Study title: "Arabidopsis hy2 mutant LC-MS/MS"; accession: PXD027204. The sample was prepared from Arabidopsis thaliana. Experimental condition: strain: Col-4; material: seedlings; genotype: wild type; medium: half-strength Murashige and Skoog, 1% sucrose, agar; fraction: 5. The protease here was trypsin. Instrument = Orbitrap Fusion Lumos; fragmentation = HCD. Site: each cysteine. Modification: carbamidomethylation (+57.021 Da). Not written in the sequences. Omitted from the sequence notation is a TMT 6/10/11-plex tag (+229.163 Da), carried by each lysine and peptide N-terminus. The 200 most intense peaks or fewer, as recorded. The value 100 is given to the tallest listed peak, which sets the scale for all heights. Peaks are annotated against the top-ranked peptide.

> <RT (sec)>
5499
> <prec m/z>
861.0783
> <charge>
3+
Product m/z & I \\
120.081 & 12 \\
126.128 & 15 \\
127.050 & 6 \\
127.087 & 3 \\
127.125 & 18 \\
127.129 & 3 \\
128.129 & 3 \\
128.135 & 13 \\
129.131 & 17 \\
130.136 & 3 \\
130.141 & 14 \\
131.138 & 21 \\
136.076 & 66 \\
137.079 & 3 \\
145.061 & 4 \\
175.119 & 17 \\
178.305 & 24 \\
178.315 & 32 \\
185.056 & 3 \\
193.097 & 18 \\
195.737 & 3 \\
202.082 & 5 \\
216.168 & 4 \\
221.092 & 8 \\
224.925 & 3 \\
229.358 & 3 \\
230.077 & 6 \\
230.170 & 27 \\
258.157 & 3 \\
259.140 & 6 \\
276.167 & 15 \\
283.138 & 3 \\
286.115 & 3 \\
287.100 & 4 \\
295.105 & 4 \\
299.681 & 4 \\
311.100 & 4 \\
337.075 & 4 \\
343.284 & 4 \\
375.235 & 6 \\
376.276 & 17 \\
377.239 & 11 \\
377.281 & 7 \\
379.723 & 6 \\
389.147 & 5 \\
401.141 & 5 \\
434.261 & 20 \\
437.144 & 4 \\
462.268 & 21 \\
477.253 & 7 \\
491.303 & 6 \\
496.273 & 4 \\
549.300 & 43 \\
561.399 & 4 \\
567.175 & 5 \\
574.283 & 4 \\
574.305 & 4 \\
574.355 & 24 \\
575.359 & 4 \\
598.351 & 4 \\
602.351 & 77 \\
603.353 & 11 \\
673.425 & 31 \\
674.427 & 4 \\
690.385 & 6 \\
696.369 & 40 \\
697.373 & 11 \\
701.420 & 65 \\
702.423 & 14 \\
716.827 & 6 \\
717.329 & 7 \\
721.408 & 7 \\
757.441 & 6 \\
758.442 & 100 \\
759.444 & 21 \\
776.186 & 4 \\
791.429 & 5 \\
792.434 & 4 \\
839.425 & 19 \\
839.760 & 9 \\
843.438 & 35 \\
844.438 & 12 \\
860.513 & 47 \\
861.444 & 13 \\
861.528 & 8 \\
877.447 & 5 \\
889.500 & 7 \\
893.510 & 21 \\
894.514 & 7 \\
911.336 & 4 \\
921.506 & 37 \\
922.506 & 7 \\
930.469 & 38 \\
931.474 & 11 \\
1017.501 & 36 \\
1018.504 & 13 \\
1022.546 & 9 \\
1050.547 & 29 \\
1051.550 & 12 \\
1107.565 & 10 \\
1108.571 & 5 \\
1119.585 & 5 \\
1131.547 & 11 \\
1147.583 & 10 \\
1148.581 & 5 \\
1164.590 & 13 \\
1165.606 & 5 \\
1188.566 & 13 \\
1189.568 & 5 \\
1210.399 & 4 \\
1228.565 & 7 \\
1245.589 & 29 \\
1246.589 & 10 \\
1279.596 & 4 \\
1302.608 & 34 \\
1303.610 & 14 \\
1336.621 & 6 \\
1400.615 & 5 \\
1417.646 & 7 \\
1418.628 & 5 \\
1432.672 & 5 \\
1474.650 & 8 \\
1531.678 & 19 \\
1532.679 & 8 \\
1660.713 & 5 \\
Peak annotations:
| m/z | ion |
|---|---|
| 120.081 | imm(F) |
| 126.128 | reporter ion |
| 127.125 | reporter ion |
| 127.129 | reporter ion |
| 128.129 | reporter ion |
| 128.135 | reporter ion |
| 129.131 | reporter ion |
| 130.136 | reporter ion |
| 130.141 | reporter ion |
| 131.138 | reporter ion |
| 136.076 | imm(Y) |
| 137.079 | imm(Y) 13C |
| 175.119 | y1 |
| 193.097 | int GY-28 |
| 202.082 | int NS |
| 221.092 | int GY |
| 230.077 | int GGN(deam) |
| 230.170 | cleaved tag |
| 258.157 | y2-18 |
| 259.140 | y2-17 |
| 276.167 | y2 |
| 286.115 | int GGGN |
| 287.100 | int GGN(deam)G |
| 375.235 | y3 |
| 377.239 | b1 |
| 434.261 | b2 |
| 462.268 | y4 |
| 549.300 | y5 |
| 574.355 | a4 |
| 575.359 | a4 13C |
| 602.351 | b4 |
| 603.353 | b4 13C |
| 673.425 | a5 |
| 674.427 | a5 13C |
| 696.369 | y6 |
| 697.373 | y6 13C |
| 701.420 | b5 |
| 702.423 | b5 13C |
| 758.442 | b6 |
| 759.444 | b6 13C |
| 843.438 | y7 |
| 844.438 | y7 13C |
| 893.510 | a7 |
| 894.514 | a7 13C |
| 921.506 | b7 |
| 922.506 | b7 13C |
| 930.469 | y8 |
| 931.474 | y8 13C |
| 1017.501 | y9 |
| 1018.504 | y9 13C |
| 1022.546 | a8 |
| 1050.547 | b8 |
| 1051.550 | b8 13C |
| 1107.565 | b9 |
| 1108.571 | b9 13C |
| 1131.547 | y10 |
| 1164.590 | b10 |
| 1188.566 | y11 |
| 1189.568 | y11 13C |
| 1228.565 | y12-17 |
| 1245.589 | y12 |
| 1246.589 | y12 13C |
| 1302.608 | y13 |
| 1303.610 | y13 13C |
| 1400.615 | y14-17 |
| 1417.646 | y14 |
| 1432.672 | b14-18 |
| 1474.650 | y15 |
| 1531.678 | y16 |
| 1532.679 | y16 13C |
| 1660.713 | y17 |
Candidate: FGPAVGYEGGN(deam)GGGNSSFFSSVTR
Estimated confidence: 99%
Close rivals: -
Mods: deamidation on N11
Chemical formula: C111[13C]4H166N29[15N]O38
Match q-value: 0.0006